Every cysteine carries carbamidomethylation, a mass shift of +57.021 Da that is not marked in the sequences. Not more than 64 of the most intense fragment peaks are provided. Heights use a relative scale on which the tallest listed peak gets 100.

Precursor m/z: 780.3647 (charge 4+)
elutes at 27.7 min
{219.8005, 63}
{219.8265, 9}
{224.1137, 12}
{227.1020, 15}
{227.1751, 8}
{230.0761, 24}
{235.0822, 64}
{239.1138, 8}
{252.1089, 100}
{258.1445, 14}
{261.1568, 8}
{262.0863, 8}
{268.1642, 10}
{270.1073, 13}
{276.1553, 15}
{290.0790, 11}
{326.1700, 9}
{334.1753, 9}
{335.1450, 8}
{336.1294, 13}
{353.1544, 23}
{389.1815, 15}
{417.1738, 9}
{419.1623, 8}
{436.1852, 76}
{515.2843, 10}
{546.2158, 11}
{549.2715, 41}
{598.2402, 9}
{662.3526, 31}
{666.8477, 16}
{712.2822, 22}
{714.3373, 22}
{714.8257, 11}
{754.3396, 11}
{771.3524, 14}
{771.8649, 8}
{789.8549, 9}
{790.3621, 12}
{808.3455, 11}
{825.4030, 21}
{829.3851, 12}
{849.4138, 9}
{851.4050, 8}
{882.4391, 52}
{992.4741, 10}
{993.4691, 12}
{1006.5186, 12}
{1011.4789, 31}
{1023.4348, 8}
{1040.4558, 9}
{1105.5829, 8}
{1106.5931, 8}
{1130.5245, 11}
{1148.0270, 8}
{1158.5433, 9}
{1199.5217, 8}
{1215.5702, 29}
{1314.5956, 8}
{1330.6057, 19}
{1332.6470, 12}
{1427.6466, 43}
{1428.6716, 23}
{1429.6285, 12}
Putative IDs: {"NHTMNNITNHTGDKLPDGFEGYLICEK": "very strong"}
Monoisotopic mass: 3117.4284 Da
Cleavages seen: 16 of 26
Source protein: Parasitophorous vacuolar protein 2 (PF3D7_1226900, Q8I5E9)
Position in protein: 134-160
Protein's organism: Plasmodium falciparum
Measured neutral mass: 3117.430 Da
Fragment matches: 276.16 [y2], 436.19 [y3], 549.27 [y4], 662.35 [y5], 882.44 [y7], 1011.48 [y8], 1158.54 [y9], 1215.57 [y10], 1330.61 [y11], 1427.65 [y12], 252.11 [b2], 353.15 [b3], 598.24 [b5], 712.28 [b6], 1040.46 [b9], 789.85 [b14++], 258.14 [y2-H2O], 419.16 [y3-NH3], 993.47 [y8-H2O], 235.08 [b2-NH3], 335.15 [b3-H2O], 336.13 [b3-NH3], 808.35 [b7-NH3], 1023.43 [b9-NH3], 224.11 [a2], 227.18 [LI internal], 239.11 [HT internal], 262.09 [CE-CO internal], 270.11 [PDG internal], 290.08 [CE internal], 326.17 [LPD internal], 334.18 [GYL internal], 417.17 [PDGF internal], 546.22 [PDGFE internal], 790.36 [b14++ M+1]

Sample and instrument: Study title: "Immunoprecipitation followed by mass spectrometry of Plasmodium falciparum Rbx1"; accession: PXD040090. Species: Plasmodium falciparum 3D7. Interaction partners of the Plasmodium falciparum RING-box protein Rbx1 were identified by Myc-Trap immunoprecipitation from parasites episomally expressing myc-tagged PfRbx1. Wild type D10 parasites processed the same way served as the control, with three experiments each. Sample conditions: genotype: episomal PfRbx1-myc expression; treatment: Myc-Trap immunoprecipitation; extract: anti-Myc immunoprecipitate eluate. Protease for the digest: trypsin. Mass spectrometer Q Exactive HF, fragmentation HCD.